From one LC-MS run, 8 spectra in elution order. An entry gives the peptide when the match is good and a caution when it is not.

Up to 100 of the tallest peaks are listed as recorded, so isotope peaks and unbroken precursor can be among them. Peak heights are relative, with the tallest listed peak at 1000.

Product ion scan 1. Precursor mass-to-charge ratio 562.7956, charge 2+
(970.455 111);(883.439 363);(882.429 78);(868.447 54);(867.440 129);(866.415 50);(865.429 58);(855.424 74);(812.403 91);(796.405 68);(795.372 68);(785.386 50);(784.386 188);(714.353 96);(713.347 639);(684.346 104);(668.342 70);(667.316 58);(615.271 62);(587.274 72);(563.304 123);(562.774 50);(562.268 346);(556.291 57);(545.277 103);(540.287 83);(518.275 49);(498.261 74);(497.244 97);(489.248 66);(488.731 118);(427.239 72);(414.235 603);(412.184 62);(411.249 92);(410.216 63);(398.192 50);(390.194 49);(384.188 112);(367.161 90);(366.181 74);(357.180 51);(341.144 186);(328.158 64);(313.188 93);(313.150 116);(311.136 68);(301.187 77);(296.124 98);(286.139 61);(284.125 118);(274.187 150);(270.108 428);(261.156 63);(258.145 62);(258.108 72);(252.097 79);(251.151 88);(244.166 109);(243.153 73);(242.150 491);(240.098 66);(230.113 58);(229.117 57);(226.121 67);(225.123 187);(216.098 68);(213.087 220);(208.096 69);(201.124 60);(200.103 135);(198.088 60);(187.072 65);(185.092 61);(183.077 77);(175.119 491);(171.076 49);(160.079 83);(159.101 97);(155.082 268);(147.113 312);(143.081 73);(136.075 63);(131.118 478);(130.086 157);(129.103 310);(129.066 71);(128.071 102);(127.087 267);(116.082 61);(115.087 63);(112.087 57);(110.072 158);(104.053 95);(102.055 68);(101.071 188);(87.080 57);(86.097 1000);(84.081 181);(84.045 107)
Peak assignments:
m/z 175.119: y1 +R
m/z 274.187: y2 +V
m/z 427.239: y3 +H[Oxidation]
m/z 684.346: y5 +QE
m/z 812.403: y6 +Q
m/z 883.439: y7 +A
m/z 242.150: b2 +LQ
m/z 313.188: b3 +A
m/z 410.216: y3-NH3
m/z 667.316: y5-NH3
m/z 795.372: y6-NH3
m/z 398.192: y6-NH3++
m/z 865.429: y7-H2O
m/z 866.415: y7-NH3
m/z 497.244: y8-H2O++
m/z 225.123: b2-NH3
m/z 84.045: immonium E-H2O
m/z 86.097: immonium L/I
m/z 101.071: immonium Q
m/z 102.055: immonium E
m/z 110.072: immonium H
m/z 112.087: immonium R-NH3
m/z 243.153: b2 iso1
Match: LQAQQEH[Oxidation]VR [75%] / none of these [25%]

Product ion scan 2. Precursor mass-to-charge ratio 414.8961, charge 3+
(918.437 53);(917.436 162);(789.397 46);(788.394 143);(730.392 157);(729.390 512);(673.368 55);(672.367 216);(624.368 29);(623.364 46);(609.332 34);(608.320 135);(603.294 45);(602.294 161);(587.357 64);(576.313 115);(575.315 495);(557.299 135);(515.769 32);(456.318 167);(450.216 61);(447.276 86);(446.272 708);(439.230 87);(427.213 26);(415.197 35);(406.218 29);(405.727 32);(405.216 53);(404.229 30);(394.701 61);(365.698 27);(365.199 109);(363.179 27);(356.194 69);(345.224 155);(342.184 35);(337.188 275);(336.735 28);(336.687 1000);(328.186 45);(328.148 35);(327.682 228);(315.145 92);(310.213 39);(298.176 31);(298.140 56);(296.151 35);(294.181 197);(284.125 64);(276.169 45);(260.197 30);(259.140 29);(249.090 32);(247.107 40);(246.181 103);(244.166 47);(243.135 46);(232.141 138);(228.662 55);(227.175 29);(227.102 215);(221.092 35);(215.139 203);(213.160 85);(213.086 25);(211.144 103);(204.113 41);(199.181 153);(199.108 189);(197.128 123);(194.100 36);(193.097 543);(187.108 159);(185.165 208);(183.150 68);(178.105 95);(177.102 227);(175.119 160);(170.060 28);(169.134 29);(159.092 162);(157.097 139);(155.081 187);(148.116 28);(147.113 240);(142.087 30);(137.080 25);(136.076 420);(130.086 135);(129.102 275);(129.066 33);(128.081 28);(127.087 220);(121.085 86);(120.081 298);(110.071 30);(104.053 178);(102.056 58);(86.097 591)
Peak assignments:
m/z 175.119: y1 +R
m/z 276.169: y2 +T
m/z 439.230: y3 +Y
m/z 602.294: y4 +Y
m/z 788.394: y5 +K[Carboxymethyl]
m/z 394.701: y5++
m/z 917.436: y6 +E
m/z 515.769: y7++ +I
m/z 213.160: b2 +VL
m/z 259.140: y2-NH3
m/z 450.216: y6-H2O++
m/z 185.165: a2
m/z 86.097: immonium L/I
m/z 102.056: immonium E
m/z 136.076: immonium Y
m/z 137.080: immonium Y iso1
m/z 603.294: y4 iso1
m/z 789.397: y5 iso1
m/z 918.437: y6 iso1
Match: VLIEK[Carboxymethyl]YYTR [65%] / VIIEK[Carboxymethyl]YYTR [10%] / none of these [25%]
The I/L forms fit the peaks equally well.

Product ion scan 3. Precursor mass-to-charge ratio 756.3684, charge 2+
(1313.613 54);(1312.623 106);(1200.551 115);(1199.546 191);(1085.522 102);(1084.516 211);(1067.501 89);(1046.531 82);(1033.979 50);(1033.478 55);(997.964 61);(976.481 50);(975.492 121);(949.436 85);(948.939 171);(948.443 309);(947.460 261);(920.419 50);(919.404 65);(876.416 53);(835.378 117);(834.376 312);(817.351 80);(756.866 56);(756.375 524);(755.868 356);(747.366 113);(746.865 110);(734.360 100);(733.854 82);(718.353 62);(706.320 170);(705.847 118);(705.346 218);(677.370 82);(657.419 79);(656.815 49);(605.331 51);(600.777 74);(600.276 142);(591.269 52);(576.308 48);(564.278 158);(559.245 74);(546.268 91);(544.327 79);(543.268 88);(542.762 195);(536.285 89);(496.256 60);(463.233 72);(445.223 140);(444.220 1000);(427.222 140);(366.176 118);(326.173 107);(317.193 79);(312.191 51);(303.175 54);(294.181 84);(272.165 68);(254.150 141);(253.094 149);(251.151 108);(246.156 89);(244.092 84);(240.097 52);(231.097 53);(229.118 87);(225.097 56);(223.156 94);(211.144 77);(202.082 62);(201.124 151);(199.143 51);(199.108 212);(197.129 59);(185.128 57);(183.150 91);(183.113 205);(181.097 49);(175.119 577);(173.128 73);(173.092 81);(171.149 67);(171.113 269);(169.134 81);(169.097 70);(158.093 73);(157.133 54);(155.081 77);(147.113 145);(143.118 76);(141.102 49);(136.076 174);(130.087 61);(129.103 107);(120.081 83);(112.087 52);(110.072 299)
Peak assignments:
m/z 175.119: y1 +R
m/z 444.220: y4 +GPD
m/z 559.245: y5 +D
m/z 706.320: y6 +F
m/z 834.376: y7 +Q
m/z 947.460: y8 +I
m/z 1084.516: y9 +H
m/z 542.762: y9++
m/z 1199.546: y10 +D
m/z 600.276: y10++
m/z 1312.623: y11 +I
m/z 656.815: y11++
m/z 705.346: y12++ +P
m/z 199.108: b2 +TP
m/z 312.191: b3 +I
m/z 427.222: b4 +D
m/z 564.278: b5 +H
m/z 677.370: b6 +I
m/z 158.093: y1-NH3
m/z 817.351: y7-NH3
m/z 591.269: y10-H2O++
m/z 181.097: b2-H2O
m/z 294.181: b3-H2O
m/z 546.268: b5-H2O
m/z 171.113: a2
m/z 536.285: a5
m/z 746.865: prec-H2O++
m/z 747.366: prec-NH3++
m/z 755.868: prec++
m/z 155.081: int(GP)
m/z 183.150: int(PI-CO)
m/z 201.124: int(ID-CO)
m/z 211.144: int(PI)
m/z 223.156: int(HI-CO)
m/z 225.097: int(DH-CO)
m/z 229.118: int(ID)
m/z 251.151: int(HI)
m/z 253.094: int(DH)
m/z 326.173: int(PID)
m/z 366.176: int(IDH)
m/z 463.233: int(PIDH)
m/z 110.072: immonium H
m/z 112.087: immonium R-NH3
m/z 120.081: immonium F
m/z 445.223: y4 iso1
m/z 543.268: y9++ iso1
m/z 600.777: y10++ iso1
m/z 705.847: y12++ iso1
m/z 756.375: prec++ iso1
m/z 835.378: y7 iso1
m/z 1085.522: y9 iso1
m/z 1200.551: y10 iso1
Match: TPIDHIQFDGPDR at M+1 [99%]
Residues the ladder does not order: G10-D12

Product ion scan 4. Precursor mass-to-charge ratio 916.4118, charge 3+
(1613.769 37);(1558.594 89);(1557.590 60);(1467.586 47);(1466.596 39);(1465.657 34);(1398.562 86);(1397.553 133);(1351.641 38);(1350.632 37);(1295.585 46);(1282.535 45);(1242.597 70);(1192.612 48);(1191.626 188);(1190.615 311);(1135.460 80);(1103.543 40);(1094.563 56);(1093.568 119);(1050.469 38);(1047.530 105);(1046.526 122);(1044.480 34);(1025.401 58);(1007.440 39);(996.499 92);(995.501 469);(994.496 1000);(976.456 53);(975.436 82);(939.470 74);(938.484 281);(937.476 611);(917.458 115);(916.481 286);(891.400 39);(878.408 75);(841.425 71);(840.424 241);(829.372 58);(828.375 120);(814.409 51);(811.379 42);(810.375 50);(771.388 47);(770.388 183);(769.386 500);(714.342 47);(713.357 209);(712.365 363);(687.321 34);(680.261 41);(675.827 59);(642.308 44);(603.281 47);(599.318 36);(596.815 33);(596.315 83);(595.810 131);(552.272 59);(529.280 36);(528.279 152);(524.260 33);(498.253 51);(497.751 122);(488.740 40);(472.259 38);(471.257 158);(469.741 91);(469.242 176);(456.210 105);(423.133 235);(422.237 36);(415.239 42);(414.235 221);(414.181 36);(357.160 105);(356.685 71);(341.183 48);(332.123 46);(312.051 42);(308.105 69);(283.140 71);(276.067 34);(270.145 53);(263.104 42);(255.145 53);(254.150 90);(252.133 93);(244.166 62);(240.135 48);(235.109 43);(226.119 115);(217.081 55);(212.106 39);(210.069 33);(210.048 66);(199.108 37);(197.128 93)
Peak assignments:
m/z 244.166: y2 +PK
m/z 414.235: y4 +P[Oxidation]G
m/z 471.257: y5 +G
m/z 528.279: y6 +G
m/z 599.318: y7 +A
m/z 712.365: y8 +P[Oxidation]
m/z 356.685: y8++
m/z 769.386: y9 +G
m/z 840.424: y10 +A
m/z 937.476: y11 +P
m/z 469.242: y11++
m/z 994.496: y12 +G
m/z 497.751: y12++
m/z 1093.568: y13 +V
m/z 1190.615: y14 +P
m/z 595.810: y14++
m/z 1350.632: y15 +C[Carbamidomethyl]
m/z 675.827: y15++
m/z 1465.657: y16 +D
m/z 642.308: b6
m/z 713.357: b7 +A
m/z 828.375: b8 +D
m/z 975.436: b9 +F
m/z 1135.460: b10 +C[Carbamidomethyl]
m/z 1282.535: b11 +F
m/z 1397.553: b12 +D
m/z 1557.590: b13 +C[Carbamidomethyl]
m/z 199.108: y4-NH3++
m/z 810.375: b8-H2O
m/z 217.081: a2
m/z 197.128: int(PV)
m/z 226.119: int(GPA)
m/z 235.109: int(DF-CO)
m/z 252.133: int(PTA-H2O)
m/z 254.150: int(PVG)
m/z 263.104: int(DF)
m/z 270.145: int(PTA)
m/z 276.067: int(DC[Carbamidomethyl])
m/z 283.140: int(GPAG)
m/z 308.105: int(FC[Carbamidomethyl])
m/z 341.183: int(PTAA)
m/z 357.160: int(C[Carbamidomethyl]PV)
m/z 414.181: int(C[Carbamidomethyl]PVG)
m/z 422.237: int(PVGPA)
m/z 423.133: int(DFC[Carbamidomethyl])
m/z 456.210: int(PTAAD)
m/z 603.281: int(PTAADF)
m/z 415.239: y4 iso1
m/z 469.741: y11++ iso1
m/z 472.259: y5 iso1
m/z 498.253: y12++ iso1
m/z 529.280: y6 iso1
m/z 596.315: y14++ iso1
m/z 596.815: y14++ iso2
m/z 770.388: y9 iso1
m/z 771.388: y9 iso2
m/z 811.379: b8-H2O iso1
m/z 829.372: b8 iso1
m/z 841.425: y10 iso1
m/z 938.484: y11 iso1
m/z 995.501: y12 iso1
m/z 996.499: y12 iso2
m/z 1094.563: y13 iso1
m/z 1191.626: y14 iso1
m/z 1351.641: y15 iso1
m/z 1398.562: b12 iso1
m/z 1558.594: b13 iso1
Match: DEKPTAADFC[Carbamidomethyl]FDC[Carbamidomethyl]PVGPAGP[Oxidation]AGGP[Oxidation]GPK [75%] / none of these [25%]

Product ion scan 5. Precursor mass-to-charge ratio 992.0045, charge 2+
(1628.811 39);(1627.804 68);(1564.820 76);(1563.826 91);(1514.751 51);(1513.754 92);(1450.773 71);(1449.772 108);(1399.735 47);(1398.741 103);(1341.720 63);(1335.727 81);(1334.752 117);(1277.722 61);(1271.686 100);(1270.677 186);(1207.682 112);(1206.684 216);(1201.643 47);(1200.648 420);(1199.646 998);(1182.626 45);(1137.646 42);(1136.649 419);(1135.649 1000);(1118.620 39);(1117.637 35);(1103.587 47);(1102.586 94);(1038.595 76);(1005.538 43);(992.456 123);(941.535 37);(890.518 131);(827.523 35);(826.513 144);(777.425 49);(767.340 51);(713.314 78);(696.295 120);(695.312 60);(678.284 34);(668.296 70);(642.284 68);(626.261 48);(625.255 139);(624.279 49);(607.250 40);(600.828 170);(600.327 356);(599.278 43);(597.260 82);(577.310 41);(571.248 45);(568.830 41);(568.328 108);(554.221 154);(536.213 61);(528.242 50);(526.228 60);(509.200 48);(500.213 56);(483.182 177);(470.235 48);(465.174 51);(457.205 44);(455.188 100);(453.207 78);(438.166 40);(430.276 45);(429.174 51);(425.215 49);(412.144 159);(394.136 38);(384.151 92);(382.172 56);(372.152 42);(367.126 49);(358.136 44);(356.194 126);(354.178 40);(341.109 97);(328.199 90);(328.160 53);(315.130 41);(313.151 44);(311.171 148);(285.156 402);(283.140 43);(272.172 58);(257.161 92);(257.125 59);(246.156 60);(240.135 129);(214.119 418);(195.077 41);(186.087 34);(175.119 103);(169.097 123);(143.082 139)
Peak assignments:
m/z 175.119: y1 +R
m/z 246.156: y2 +A
m/z 430.276: y4 +AL
m/z 577.310: y5 +M[Oxidation]
m/z 777.425: y7 +SL
m/z 890.518: y8 +L
m/z 1005.538: y9 +D
m/z 1102.586: y10 +P
m/z 1199.646: y11 +P
m/z 600.327: y11++
m/z 1270.677: y12 +A
m/z 1341.720: y13 +A
m/z 1398.741: y14 +G
m/z 1513.754: y15 +N[Deamidated]
m/z 1627.804: y16 +N
m/z 143.082: b2 +AA
m/z 214.119: b3 +A
m/z 285.156: b4 +A
m/z 356.194: b5 +A
m/z 470.235: b6 +N
m/z 642.284: b8 +N[Deamidated]G
m/z 713.314: b9 +A
m/z 826.513: y8-CH4SO
m/z 941.535: y9-CH4SO
m/z 1038.595: y10-CH4SO
m/z 1135.649: y11-CH4SO
m/z 1182.626: y11-NH3
m/z 568.328: y11-CH4SO++
m/z 1206.684: y12-CH4SO
m/z 1277.722: y13-CH4SO
m/z 1449.772: y15-CH4SO
m/z 453.207: b6-NH3
m/z 624.279: b8-H2O
m/z 625.255: b8-NH3
m/z 695.312: b9-H2O
m/z 696.295: b9-NH3
m/z 767.340: b10-NH3
m/z 257.161: a4
m/z 328.199: a5
m/z 169.097: int(AP)
m/z 186.087: int(AN)
m/z 240.135: int(AAP)
m/z 257.125: int(AAN)
m/z 315.130: int(N[Deamidated]GAA)
m/z 328.160: int(AAAN)
m/z 358.136: int(ANN[Deamidated]G)
m/z 372.152: int(AANN[Deamidated])
m/z 568.830: y11-CH4SO++ iso1
m/z 600.828: y11++ iso1
m/z 626.261: b8-NH3 iso1
m/z 827.523: y8-CH4SO iso1
m/z 1103.587: y10 iso1
m/z 1136.649: y11-CH4SO iso1
m/z 1137.646: y11-CH4SO iso2
m/z 1200.648: y11 iso1
m/z 1201.643: y11 iso2
m/z 1207.682: y12-CH4SO iso1
m/z 1271.686: y12 iso1
m/z 1399.735: y14 iso1
m/z 1450.773: y15-CH4SO iso1
m/z 1514.751: y15 iso1
m/z 1628.811: y16 iso1
Match: AAAAANN[Deamidated]GAAPPDLSLM[Oxidation]ALAR [95%]
Residues the ladder does not order: S15-L16, A18-L19

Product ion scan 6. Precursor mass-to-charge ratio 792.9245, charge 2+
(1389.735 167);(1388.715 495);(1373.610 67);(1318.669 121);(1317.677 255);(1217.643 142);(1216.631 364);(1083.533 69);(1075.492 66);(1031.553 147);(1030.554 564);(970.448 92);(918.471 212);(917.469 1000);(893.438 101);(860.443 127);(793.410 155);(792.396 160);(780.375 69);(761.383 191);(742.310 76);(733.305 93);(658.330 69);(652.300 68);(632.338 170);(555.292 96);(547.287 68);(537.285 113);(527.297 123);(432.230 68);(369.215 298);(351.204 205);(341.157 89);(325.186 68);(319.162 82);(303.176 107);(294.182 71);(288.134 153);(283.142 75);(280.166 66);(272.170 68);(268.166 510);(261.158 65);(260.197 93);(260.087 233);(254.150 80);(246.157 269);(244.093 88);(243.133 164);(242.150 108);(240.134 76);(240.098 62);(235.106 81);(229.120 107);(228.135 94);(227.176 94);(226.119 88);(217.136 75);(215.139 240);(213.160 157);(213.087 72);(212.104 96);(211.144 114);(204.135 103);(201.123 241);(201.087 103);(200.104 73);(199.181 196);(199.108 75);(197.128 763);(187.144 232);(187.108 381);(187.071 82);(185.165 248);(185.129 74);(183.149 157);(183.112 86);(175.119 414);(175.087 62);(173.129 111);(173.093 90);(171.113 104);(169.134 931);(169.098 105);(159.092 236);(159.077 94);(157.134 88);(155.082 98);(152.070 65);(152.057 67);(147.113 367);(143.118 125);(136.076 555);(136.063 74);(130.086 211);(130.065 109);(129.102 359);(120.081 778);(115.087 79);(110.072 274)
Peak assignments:
m/z 175.119: y1 +R
m/z 246.157: y2 +A
m/z 632.338: y6
m/z 761.383: y7 +E
m/z 860.443: y8 +V
m/z 917.469: y9 +G
m/z 1030.554: y10 +L
m/z 1216.631: y11 +W
m/z 1317.677: y12 +T
m/z 1388.715: y13 +A
m/z 197.128: b2 +PV
m/z 268.166: b3 +A
m/z 369.215: b4 +T
m/z 555.292: b5 +W
m/z 527.297: y5-H2O
m/z 351.204: b4-H2O
m/z 537.285: b5-H2O
m/z 169.134: a2
m/z 143.118: int(VA-CO)
m/z 155.082: int(AT-H2O)
m/z 159.077: int(GE-CO)
m/z 171.113: int(VA)
m/z 173.093: int(AT)
m/z 173.129: int(SL-CO)
m/z 183.112: int(SL-H2O)
m/z 187.071: int(GE)
m/z 201.087: int(EA)
m/z 201.123: int(SL)
m/z 229.120: int(VE)
m/z 288.134: int(TW)
m/z 159.092: immonium W
m/z 918.471: y9 iso1
m/z 1031.553: y10 iso1
m/z 1217.643: y11 iso1
m/z 1318.669: y12 iso1
Match: PVATWLGVESLGEAR [99%]
Residues the ladder does not order: P1-V2, S10-E13

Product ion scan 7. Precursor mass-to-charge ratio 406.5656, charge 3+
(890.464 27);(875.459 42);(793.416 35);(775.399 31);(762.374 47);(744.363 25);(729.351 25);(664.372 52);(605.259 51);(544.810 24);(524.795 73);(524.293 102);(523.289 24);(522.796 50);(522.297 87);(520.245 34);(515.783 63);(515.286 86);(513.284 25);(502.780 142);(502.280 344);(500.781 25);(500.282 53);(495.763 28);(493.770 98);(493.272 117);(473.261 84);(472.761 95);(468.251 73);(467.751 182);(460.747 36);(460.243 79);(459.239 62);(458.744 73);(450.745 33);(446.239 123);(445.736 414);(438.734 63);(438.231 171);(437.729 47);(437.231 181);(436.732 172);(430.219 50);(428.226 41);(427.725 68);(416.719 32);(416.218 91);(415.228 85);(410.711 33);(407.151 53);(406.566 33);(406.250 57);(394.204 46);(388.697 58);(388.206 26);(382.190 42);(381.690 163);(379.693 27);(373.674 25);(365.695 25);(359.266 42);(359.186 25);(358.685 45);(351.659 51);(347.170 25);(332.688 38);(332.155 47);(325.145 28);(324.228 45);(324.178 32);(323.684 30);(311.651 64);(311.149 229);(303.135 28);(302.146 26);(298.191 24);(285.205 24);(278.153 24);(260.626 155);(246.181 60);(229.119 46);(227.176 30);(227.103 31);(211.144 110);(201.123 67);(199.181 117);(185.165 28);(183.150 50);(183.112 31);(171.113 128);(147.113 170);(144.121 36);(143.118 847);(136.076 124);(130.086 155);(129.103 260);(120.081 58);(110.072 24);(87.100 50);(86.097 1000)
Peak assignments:
m/z 147.113: y1 +K
m/z 246.181: y2 +V
m/z 359.266: y3 +I
m/z 285.205: y5++ +PL
m/z 467.751: y8++ +PE[Cation:Ca]T
m/z 524.293: y9++ +L
m/z 171.113: b2 +GL
m/z 129.103: y1-H2O
m/z 130.086: y1-NH3
m/z 410.711: y7-NH3++
m/z 458.744: y8-H2O++
m/z 459.239: y8-NH3++
m/z 515.286: y9-H2O++
m/z 143.118: a2
m/z 406.566: prec+++
m/z 324.228: int(LLP)
m/z 86.097: immonium L/I
m/z 87.100: immonium L/I iso1
m/z 144.121: a2 iso1
m/z 468.251: y8++ iso1
m/z 515.783: y9-H2O++ iso1
m/z 524.795: y9++ iso1
Match: GLLPETPLIVK and a calcium ion in place of two protons (+37.947 Da), position not fixed by the fragments [90%]

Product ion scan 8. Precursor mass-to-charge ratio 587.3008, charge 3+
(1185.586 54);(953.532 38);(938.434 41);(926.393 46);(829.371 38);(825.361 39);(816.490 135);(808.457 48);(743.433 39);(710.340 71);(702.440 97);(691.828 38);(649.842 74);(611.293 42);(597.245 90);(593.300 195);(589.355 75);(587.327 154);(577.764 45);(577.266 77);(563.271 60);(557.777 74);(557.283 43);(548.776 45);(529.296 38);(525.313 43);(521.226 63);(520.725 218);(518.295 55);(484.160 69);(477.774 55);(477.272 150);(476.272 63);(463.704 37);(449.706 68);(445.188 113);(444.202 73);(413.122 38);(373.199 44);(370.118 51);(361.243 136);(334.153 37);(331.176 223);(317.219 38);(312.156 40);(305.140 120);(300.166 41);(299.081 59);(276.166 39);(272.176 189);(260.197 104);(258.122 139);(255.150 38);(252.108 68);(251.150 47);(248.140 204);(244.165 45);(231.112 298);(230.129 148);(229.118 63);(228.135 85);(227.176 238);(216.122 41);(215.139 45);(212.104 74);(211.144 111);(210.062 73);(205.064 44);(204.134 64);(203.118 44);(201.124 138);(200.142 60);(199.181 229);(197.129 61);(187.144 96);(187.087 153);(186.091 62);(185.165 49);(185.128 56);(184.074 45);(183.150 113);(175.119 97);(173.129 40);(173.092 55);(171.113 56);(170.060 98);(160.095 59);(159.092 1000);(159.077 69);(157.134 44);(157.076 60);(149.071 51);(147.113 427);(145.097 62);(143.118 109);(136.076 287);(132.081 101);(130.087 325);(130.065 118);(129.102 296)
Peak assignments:
m/z 147.113: y1 +K
m/z 260.197: y2 +L
m/z 361.243: y3 +T
m/z 476.272: y4 +D
m/z 589.355: y5 +I
m/z 702.440: y6 +L
m/z 557.777: y9++ +C[Carbamidomethyl]HN[Deamidated]
m/z 1185.586: y10 +A
m/z 593.300: y10++
m/z 649.842: y11++ +I
m/z 129.102: y1-H2O
m/z 130.087: y1-NH3
m/z 230.129: y4-NH3++
m/z 548.776: y9-H2O++
m/z 258.122: b2-H2O
m/z 444.202: b3-H2O
m/z 445.188: b3-NH3
m/z 557.283: b4-H2O
m/z 926.393: b7-NH3
m/z 463.704: b7-NH3++
m/z 520.725: b8-H2O++
m/z 577.266: b9-H2O++
m/z 248.140: a2
m/z 413.122: int(C[Carbamidomethyl]HN[Deamidated])
m/z 484.160: int(AC[Carbamidomethyl]HN[Deamidated])
m/z 159.092: immonium W
m/z 160.095: immonium W iso1
m/z 521.226: b8-H2O++ iso1
m/z 577.764: b9-H2O++ iso1
Match: QFWIAC[Carbamidomethyl]HN[Deamidated]LIDTLK [40%] / none of these [60%]

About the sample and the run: The study covers Caenorhabditis elegans and Homo sapiens. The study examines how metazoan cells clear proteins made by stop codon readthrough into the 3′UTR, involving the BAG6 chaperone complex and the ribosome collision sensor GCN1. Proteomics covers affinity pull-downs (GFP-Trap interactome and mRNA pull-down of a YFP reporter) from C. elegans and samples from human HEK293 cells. The sample was digested using trypsin. Instrument used: Q Exactive HF. Fragmentation used: HCD.